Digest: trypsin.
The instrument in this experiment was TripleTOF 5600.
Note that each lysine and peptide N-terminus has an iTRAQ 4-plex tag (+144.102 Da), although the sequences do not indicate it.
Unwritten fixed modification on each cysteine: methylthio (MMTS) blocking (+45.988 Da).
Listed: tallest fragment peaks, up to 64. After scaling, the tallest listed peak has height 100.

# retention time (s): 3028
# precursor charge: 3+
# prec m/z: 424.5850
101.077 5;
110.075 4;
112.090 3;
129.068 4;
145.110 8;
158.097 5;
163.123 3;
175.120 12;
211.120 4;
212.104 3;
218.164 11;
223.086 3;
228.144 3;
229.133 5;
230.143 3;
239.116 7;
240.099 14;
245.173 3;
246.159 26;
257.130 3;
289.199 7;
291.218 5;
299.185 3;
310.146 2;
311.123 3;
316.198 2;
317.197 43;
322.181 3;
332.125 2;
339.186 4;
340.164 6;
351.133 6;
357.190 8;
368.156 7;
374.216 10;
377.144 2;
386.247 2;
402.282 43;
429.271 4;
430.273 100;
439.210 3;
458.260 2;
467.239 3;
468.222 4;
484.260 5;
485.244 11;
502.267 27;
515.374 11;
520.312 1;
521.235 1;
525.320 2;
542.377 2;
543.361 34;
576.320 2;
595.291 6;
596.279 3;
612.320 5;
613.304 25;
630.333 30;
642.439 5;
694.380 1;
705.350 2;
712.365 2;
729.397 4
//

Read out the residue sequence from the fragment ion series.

The precursor m/z of 424.5850 at charge 3+ translates to a neutral mass of 1270.733 Da.

In the y series, reading runs from the C-terminus and begins at water plus a proton (19.018):
y1 175.120: +156.102 = R
y3 374.216: +199.096 = a gap that may be A + Q (this step gives no order)
y4 502.267: +128.051 = Q
y5 630.333: +128.066 = Q
y6 729.397: +99.064 = V
MH+ exceeds the last y ion by 542.34, corresponding to residues not identified by this step

b-ion series, N-terminus onward, starting at 1.007 (a proton):
b1 246.159: +245.152 = T with the terminal +144.10
b2 317.197: +71.038 = A
b3 430.273: +113.076 = L/I
b4 543.361: +113.088 = L/I
b5 642.439: +99.078 = V

So far the sequence reads TALLVQQ[gap 199.096]R, with masses in place of the unread parts. Leu and Ile weigh the same, so both are written L.

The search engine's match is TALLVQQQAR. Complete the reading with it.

QA accounts for the 199.096 gap (calc. 199.096).
Calculated mass 1270.748 Da; observed 1270.733 Da.

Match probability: 0.99
Assignments:
145.110 cleaved tag
175.120 y1
218.164 a1
228.144 y2-H2O
229.133 y2-NH3
246.159 b1
289.199 a2
299.185 b2-H2O
317.197 b2
357.190 y3-NH3
374.216 y3
402.282 a3
430.273 b3
485.244 y4-NH3
502.267 y4
543.361 b4
613.304 y5-NH3
630.333 y5
642.439 b5
712.365 y6-NH3
729.397 y6